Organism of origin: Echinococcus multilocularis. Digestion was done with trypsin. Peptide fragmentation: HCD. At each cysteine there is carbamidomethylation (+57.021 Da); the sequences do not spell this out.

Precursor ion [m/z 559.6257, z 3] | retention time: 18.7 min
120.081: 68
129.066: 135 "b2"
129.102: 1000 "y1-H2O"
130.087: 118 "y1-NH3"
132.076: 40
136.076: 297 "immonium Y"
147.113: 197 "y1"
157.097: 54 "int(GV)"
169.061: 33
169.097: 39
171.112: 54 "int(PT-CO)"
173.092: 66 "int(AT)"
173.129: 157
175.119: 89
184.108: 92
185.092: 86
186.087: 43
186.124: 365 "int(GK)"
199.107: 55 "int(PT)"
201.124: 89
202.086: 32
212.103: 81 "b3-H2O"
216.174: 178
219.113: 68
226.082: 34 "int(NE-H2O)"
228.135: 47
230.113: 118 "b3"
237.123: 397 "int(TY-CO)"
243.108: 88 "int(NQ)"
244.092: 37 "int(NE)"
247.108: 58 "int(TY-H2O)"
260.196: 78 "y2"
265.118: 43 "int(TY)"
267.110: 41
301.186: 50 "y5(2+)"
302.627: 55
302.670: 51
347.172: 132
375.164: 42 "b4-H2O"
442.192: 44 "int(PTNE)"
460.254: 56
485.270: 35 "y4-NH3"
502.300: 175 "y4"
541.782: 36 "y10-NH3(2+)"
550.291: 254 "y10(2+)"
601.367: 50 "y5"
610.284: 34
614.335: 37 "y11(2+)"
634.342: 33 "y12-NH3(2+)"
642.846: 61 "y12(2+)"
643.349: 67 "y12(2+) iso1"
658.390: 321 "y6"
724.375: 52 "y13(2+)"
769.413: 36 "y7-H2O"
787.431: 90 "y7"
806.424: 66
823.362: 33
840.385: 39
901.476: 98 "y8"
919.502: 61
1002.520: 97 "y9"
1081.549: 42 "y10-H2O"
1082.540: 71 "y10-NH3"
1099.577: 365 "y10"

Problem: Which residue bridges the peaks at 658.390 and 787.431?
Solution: The residue matching the gap of 129.041 is glutamate (E), residue mass 129.043.

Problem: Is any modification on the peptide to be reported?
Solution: The answer is no.

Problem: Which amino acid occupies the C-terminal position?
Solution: K = lysine.

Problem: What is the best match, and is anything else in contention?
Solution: GATYGKPTNEGVNQLK (near certain)